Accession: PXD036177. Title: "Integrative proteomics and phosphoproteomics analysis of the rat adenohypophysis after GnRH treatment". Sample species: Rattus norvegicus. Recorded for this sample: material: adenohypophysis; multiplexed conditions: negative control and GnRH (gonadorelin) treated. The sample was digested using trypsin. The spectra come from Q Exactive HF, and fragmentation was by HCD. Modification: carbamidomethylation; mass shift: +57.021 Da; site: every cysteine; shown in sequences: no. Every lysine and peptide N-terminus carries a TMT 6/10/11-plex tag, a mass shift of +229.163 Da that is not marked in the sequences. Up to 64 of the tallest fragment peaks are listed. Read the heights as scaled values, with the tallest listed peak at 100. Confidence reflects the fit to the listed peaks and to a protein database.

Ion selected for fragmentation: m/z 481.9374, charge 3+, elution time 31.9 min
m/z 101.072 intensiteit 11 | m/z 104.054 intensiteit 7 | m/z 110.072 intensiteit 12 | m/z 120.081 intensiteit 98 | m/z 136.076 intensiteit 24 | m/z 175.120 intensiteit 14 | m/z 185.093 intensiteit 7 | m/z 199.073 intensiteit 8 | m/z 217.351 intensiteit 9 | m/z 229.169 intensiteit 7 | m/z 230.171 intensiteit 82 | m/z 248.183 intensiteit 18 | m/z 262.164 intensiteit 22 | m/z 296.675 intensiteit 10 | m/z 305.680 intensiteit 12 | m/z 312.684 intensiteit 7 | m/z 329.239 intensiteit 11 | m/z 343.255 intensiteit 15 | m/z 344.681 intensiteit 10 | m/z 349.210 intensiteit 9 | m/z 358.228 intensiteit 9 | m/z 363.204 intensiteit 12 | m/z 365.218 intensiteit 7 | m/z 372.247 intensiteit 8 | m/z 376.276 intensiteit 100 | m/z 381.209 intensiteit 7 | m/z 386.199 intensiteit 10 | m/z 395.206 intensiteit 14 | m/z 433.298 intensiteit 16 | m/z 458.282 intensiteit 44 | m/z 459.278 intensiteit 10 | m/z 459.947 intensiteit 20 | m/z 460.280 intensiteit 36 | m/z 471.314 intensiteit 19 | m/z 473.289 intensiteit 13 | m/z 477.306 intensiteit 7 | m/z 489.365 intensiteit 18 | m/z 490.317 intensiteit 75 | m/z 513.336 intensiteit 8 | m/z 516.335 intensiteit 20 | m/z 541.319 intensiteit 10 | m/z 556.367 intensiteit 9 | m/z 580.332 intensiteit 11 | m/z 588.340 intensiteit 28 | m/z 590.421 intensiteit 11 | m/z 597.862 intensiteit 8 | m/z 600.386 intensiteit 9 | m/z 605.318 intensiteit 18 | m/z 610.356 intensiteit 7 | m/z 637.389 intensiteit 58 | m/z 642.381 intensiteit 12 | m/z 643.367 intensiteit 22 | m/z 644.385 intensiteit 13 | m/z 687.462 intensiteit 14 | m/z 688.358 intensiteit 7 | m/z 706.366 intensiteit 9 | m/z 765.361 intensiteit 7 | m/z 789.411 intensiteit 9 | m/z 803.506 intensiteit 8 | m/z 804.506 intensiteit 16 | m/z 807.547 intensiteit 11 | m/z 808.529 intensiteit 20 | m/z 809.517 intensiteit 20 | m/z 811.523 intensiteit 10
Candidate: IDM(ox)TTFNK
Estimated probability: 99%
Other contenders: none
Mods: oxidation on M3
Theoretical neutral mass: 1442.7845 Da
Cleavages seen: 7 of 7
From protein: Protein delta homolog 1 (Dlk1, O70534)
Protein's organism: Rattus norvegicus
Stretches of unproven order: none
Assigned peaks:
- 104.054: immonium M
- 120.081: immonium F
- 230.171: whole tag
- 343.255: b1+
- 376.276: y1+
- 458.282: b2+
- 473.289: y2-NH3+
- 490.317: y2+
- 541.319: b3-CH4SO+
- 605.318: b3+
- 637.389: y3+
- 688.358: b4-H2O+
- 706.366: b4+
- 789.411: b5-H2O+